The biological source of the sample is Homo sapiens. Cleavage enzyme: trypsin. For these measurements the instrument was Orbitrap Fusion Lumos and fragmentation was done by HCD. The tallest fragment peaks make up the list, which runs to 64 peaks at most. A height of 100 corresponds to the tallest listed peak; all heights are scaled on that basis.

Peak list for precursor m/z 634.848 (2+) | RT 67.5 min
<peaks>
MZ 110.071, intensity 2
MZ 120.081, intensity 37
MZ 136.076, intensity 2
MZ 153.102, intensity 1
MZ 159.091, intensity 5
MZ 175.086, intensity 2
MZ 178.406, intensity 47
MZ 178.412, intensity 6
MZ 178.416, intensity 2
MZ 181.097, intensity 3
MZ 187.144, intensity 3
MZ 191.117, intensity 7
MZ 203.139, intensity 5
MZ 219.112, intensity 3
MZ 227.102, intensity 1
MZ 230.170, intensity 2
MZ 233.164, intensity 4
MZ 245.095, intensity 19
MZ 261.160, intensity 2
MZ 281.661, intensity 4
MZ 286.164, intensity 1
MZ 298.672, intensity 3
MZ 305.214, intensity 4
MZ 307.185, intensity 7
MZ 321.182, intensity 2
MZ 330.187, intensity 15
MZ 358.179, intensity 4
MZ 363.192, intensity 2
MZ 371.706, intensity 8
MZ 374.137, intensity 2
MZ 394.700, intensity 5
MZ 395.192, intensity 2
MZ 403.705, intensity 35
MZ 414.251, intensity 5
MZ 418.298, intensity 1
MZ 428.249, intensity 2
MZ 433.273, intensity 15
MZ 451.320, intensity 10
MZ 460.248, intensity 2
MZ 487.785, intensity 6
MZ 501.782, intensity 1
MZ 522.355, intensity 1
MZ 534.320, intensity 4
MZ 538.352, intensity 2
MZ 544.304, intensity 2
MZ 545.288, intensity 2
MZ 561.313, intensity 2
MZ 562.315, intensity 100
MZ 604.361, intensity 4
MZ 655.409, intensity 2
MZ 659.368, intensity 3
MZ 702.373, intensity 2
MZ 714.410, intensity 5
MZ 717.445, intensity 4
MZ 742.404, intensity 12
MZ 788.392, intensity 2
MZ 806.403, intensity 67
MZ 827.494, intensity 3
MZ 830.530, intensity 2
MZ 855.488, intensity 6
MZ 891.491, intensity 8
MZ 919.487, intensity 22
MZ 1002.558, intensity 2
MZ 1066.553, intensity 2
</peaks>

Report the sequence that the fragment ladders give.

Precursor m/z = 634.848, charge = 2+, neutral mass = 1267.681 Da.

The b ladder begins at 1.007 (a proton) and is read from the N-terminus:
b1 433.273: +432.266 = Q with the terminal +304.21
b2 562.315: +129.042 = E
b3 659.368: +97.053 = P
b4 806.403: +147.035 = M(+15.99)
b5 919.487: +113.084 = L/I
b6 1066.553: +147.066 = F
Whole peptide (MH+, less water) minus the last b ion: 184.13 = a gap consistent with A + L/I

Together the steps give (tmtpro)-QEPM(ox)LF{184.13}, with each open stretch written as its mass. Leu and Ile weigh the same, so both are written L.

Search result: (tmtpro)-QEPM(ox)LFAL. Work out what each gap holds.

- AL: calculated 184.121, observed 184.13
Peptide mass: 1267.681 Da (calculated).

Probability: 99%
Peak labels:
b2 562.315
b4 806.403
imm(F) 120.081
b5 919.487
int. PM(ox) 245.095
b1 433.273
b4-CH4SO 742.404
a5 891.491
int. FA-CO 191.117
b5-CH4SO 855.488
y2 203.139
int. LF-CO 233.164
a2 534.320
int. PM(ox)L 358.179
whole tag 305.214
b3 659.368
int. FA 219.112
b6 1066.553
b4-H2O 788.392
int. EPM(ox) 374.137
b6-CH4SO 1002.558
int. LF 261.160
b2-NH3 545.288
b2-H2O 544.304
int. EP 227.102